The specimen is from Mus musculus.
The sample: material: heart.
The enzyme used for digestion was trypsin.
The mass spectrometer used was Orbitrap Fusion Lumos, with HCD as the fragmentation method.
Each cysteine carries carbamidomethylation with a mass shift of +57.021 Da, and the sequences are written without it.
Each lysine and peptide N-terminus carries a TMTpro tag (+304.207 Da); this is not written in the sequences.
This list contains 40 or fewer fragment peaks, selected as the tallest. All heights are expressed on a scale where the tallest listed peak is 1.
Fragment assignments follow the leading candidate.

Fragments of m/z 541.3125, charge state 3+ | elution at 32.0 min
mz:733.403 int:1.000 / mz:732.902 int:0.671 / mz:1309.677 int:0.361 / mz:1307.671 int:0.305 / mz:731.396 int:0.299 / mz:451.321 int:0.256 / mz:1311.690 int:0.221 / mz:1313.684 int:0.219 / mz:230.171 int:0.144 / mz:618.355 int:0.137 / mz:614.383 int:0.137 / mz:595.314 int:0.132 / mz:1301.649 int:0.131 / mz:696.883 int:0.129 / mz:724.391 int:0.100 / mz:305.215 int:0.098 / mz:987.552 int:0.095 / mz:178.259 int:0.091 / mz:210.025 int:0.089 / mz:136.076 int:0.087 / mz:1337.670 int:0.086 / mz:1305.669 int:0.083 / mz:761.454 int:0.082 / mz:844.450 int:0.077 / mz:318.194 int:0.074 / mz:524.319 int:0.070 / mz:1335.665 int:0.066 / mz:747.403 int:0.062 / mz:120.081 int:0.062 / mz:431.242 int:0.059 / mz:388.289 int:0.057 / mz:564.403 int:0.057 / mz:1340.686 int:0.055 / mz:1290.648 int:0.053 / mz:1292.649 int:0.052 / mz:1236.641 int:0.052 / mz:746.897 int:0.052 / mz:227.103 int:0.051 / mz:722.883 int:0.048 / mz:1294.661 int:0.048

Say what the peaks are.
451.321 is y1, 614.383 is y2, 761.454 is y3, 987.552 is y5, 318.194 is b3++, 431.242 is b5++, 618.355 is b3-NH3, 844.450 is b5-NH3, 120.081 is imm. F, 136.076 is imm. Y, 305.215 is tag ion

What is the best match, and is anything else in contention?
  SSRPEFYK (confident, 99%)

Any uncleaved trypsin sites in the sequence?
None present.

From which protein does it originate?
Plasminogen (Plg, P20918), residues 629 to 636.

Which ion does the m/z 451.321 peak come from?
You are looking at y1 at m/z 451.321, which corresponds to the last residue (K), charge 1+.